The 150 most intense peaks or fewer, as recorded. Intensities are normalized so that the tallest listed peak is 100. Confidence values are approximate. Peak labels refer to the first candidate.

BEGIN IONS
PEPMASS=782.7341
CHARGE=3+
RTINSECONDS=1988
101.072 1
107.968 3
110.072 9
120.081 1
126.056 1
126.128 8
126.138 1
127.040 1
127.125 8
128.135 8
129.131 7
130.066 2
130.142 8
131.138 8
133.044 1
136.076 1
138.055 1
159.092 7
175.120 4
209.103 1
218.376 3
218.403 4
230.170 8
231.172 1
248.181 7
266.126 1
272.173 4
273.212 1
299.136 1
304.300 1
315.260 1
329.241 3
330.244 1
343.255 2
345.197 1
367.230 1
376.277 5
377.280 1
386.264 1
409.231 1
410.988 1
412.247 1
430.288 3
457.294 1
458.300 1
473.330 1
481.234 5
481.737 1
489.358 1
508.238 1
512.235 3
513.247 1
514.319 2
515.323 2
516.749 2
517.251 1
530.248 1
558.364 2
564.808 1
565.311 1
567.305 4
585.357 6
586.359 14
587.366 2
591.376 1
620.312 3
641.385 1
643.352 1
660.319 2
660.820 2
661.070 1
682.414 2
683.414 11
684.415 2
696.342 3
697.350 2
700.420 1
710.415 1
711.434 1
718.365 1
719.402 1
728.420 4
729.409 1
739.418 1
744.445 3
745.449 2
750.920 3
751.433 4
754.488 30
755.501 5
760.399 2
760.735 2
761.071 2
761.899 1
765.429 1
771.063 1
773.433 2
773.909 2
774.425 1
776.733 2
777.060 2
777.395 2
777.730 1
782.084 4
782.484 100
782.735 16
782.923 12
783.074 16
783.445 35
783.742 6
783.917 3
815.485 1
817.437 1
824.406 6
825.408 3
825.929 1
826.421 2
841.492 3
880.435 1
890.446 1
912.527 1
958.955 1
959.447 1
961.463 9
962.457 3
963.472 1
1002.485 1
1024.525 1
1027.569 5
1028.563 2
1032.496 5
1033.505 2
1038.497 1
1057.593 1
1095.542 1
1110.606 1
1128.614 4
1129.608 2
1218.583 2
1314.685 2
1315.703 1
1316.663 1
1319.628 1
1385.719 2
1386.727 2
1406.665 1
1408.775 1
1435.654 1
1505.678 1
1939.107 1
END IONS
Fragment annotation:
m/z 101.07: imm. Q
m/z 110.07: imm. H
m/z 126.13: reporter ion
m/z 127.13: reporter ion
m/z 128.14: reporter ion
m/z 129.13: reporter ion
m/z 130.14: reporter ion
m/z 131.14: reporter ion
m/z 159.09: imm. W
m/z 175.12: y1
m/z 230.17: tag ion
m/z 231.17: tag ion 13C
m/z 272.17: y2
m/z 299.14: int SPGG
m/z 315.26: a1
m/z 343.26: b1
m/z 409.23: y3
m/z 430.29: b2
m/z 481.23: y8++
m/z 481.74: y8++ 13C
m/z 508.24: y9-NH3++
m/z 516.75: y9++
m/z 517.25: y9++ 13C
m/z 567.31: y5
m/z 641.39: b5
m/z 660.32: y11++
m/z 660.82: y11++ 13C
m/z 696.34: y6
m/z 697.35: y6 13C
m/z 700.42: a6
m/z 710.42: b6-H2O
m/z 728.42: b6
m/z 761.90: b13++
m/z 776.73: precursor-H2O+++
m/z 777.06: precursor-H2O+++ 13C
m/z 777.40: precursor-H2O+++ 13C2
m/z 777.73: precursor-H2O+++ 13C3
m/z 782.74: precursor+++
m/z 783.07: precursor+++ 13C
m/z 824.41: y7
m/z 825.41: y7 13C
m/z 825.93: b14++
m/z 841.49: b7
m/z 890.45: b15++
m/z 912.53: b8
m/z 958.96: y18++
m/z 961.46: y8
m/z 1002.49: y19++
m/z 1027.57: b9
m/z 1028.56: b9 13C
m/z 1032.50: y9
m/z 1033.51: y9 13C
m/z 1110.61: b10-H2O
m/z 1128.61: b10
m/z 1129.61: b10 13C
m/z 1218.58: y10
m/z 1314.69: b11
m/z 1319.63: y11
m/z 1385.72: b12
m/z 1386.73: b12 13C
m/z 1505.68: y13
Interpretation: (tmt)-LSPGGSLADTWAHQEGTHPR [almost certain]
PTMs: a TMT 6/10/11-plex tag on the N-terminus
Elemental formula: C99[13C]4H157N30[15N]O32
Monoisotopic mass: 2345.1715 Da
Error: +3.8 ppm
Bond coverage: 16 of 19
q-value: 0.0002

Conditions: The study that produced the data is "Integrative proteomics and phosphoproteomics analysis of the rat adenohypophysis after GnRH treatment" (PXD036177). The origin of the sample is Rattus norvegicus. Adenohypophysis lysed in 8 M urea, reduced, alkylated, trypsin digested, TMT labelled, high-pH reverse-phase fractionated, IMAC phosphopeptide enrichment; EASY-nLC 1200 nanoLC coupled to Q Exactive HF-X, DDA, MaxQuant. Sample details: material: adenohypophysis; multiplexed conditions: negative control and GnRH (gonadorelin) treated. Digestion: trypsin. Which fragmentation method? HCD.